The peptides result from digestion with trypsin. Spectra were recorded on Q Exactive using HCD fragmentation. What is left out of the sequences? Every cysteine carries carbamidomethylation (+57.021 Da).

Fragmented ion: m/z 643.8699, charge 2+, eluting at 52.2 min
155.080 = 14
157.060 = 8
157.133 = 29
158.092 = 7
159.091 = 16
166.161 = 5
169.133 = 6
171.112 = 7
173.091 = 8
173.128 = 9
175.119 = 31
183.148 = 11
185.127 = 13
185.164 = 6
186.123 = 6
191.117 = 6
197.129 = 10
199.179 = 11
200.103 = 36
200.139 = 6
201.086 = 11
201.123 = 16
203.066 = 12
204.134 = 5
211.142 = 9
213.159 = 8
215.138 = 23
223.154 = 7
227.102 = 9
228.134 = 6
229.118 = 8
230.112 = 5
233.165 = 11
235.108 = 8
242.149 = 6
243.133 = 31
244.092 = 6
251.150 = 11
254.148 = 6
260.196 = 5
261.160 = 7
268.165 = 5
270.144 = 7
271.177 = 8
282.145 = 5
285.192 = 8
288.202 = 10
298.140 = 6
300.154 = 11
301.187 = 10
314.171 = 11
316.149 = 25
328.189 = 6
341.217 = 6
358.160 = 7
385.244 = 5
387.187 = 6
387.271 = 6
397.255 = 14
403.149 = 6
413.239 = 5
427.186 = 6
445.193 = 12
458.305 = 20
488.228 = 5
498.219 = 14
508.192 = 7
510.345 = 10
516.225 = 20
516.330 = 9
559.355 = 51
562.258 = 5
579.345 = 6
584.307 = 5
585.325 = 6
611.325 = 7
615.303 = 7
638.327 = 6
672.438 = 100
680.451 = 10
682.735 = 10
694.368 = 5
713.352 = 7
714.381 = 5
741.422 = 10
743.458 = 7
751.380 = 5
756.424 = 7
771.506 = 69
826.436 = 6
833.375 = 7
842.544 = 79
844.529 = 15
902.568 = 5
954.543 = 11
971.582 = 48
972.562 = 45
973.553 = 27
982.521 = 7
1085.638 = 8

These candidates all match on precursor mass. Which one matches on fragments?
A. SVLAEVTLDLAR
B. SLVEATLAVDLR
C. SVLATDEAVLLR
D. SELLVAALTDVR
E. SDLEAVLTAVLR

E (SDLEAVLTAVLR).

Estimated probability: 0.99
Fragment matches: 155.080 is int. TA-18 | 158.092 is y(1)-17 | 171.112 is int. AV | 173.091 is int. TA | 175.119 is y(1) | 185.164 is int. VL-28 | 197.129 is int. LT-18 | 201.086 is int. EA | 201.123 is int. DL-28 | 203.066 is b(2) | 213.159 is int. VL | 215.138 is int. LT | 229.118 is int. DL | 243.133 is int. LE | 271.177 is y(2)-17 | 282.145 is int. EAV-18 | 288.202 is y(2) | 298.140 is b(3)-18 | 300.154 is int. EAV | 314.171 is int. LEA | 316.149 is b(3) | 358.160 is int. DLE | 385.244 is int. AVLT | 387.271 is y(3) | 413.239 is int. LEAV | 427.186 is b(4)-18 | 445.193 is b(4) | 458.305 is y(4) | 498.219 is b(5)-18 | 516.225 is b(5) | 559.355 is y(5) | 615.303 is b(6) | 672.438 is y(6) | 771.506 is y(7) | 842.544 is y(8) | 971.582 is y(9)